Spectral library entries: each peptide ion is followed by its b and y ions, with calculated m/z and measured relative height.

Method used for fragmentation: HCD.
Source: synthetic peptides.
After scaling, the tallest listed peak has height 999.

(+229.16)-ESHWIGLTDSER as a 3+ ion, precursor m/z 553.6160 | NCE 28
175.119 <50> [y_1]
292.156 <160> [b_3 2+]
359.213 <30> [b_1]
385.195 <909> [b_4 2+]
391.194 <140> [y_3]
441.737 <250> [b_5 2+]
445.733 <10> [y_8 2+]
446.245 <50> [b_2]
470.248 <260> [b_6 2+]
506.221 <50> [y_4]
526.790 <40> [b_7 2+]
538.772 <20> [y_9 2+]
583.304 <879> [b_3]
607.268 <180> [y_5]
634.827 <40> [b_9 2+]
678.343 <10> [b_10 2+]
720.352 <90> [y_6]
769.383 <70> [b_4]
777.374 <999> [y_7]
882.467 <10> [b_5]
890.458 <350> [y_8]
1076.537 <30> [y_9]

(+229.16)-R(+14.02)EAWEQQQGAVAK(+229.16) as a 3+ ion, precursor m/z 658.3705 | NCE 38
376.276 <460> [y_1]
447.313 <999> [y_2]
458.248 <330> [b_5 2+]
522.277 <350> [b_6 2+]
546.381 <490> [y_3]
586.307 <519> [b_7 2+]
617.418 <230> [y_4]
650.336 <280> [b_8 2+]
674.440 <779> [y_5]
678.847 <430> [b_9 2+]
714.365 <270> [b_10 2+]
786.446 <160> [b_4]
799.418 <110> [b_12 2+]
802.498 <190> [y_6]
915.489 <320> [b_5]
1043.547 <180> [b_6]

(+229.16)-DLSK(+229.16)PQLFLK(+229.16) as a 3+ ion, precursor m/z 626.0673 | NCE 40
345.197 <759> [b_1]
376.276 <729> [y_1]
451.789 <549> [b_4 2+]
458.281 <350> [b_2]
487.815 <30> [y_6 2+]
489.360 <529> [y_2]
500.316 <70> [b_5 2+]
545.313 <330> [b_3]
564.345 <719> [b_6 2+]
620.887 <400> [b_7 2+]
636.428 <609> [y_3]
666.444 <90> [y_7 2+]
694.421 <380> [b_8 2+]
709.960 <110> [y_8 2+]
749.512 <340> [y_4]
750.963 <130> [b_9 2+]
766.502 <240> [y_9 2+]
877.571 <90> [y_5]
902.571 <140> [b_4]
974.624 <999> [y_6]
999.624 <10> [b_5]
1127.682 <50> [b_6]
1240.767 <40> [b_7]
1387.835 <30> [b_8]

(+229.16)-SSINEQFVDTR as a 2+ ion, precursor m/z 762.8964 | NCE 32
175.119 <90> [y_1]
276.167 <999> [y_2]
317.202 <80> [b_1]
391.194 <20> [y_3]
404.234 <80> [b_2]
490.262 <20> [y_4]
517.318 <80> [b_3]
631.361 <80> [b_4]
637.330 <20> [y_5]
760.404 <140> [b_5]
765.389 <60> [y_6]
888.462 <150> [b_6]
894.432 <20> [y_7]
1008.474 <60> [y_8]
1035.531 <110> [b_7]
1121.559 <30> [y_9]
1134.599 <60> [b_8]
1208.591 <70> [y_10]
1249.626 <519> [b_9]
1350.674 <60> [b_10]

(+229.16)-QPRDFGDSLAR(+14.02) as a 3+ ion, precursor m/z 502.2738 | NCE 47
120.081 <749> [imm F]
189.135 <999> [y_1]
260.172 <150> [y_2]
306.195 <90> [b_3 2+]
358.229 <999> [b_1]
363.708 <190> [b_4 2+]
373.256 <90> [y_3]
437.243 <20> [b_5 2+]
455.282 <90> [b_2]
460.288 <619> [y_4]
465.753 <60> [b_6 2+]
523.267 <689> [b_7 2+]
566.783 <130> [b_8 2+]
574.296 <90> [y_10 2+]
575.315 <100> [y_5]
623.325 <20> [b_9 2+]
632.336 <260> [y_6]
779.405 <140> [y_7]
894.432 <100> [y_8]
1045.526 <50> [b_7]
1132.558 <40> [b_8]

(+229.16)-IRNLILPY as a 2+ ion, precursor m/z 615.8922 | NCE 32
182.081 <10> [y_1]
279.134 <999> [y_2]
343.254 <20> [b_1]
363.745 <70> [b_4 2+]
392.218 <90> [y_3]
420.287 <270> [b_5 2+]
476.829 <569> [b_6 2+]
525.355 <120> [b_7 2+]
726.482 <40> [b_4]
839.566 <180> [b_5]
888.530 <10> [y_7]
952.651 <390> [b_6]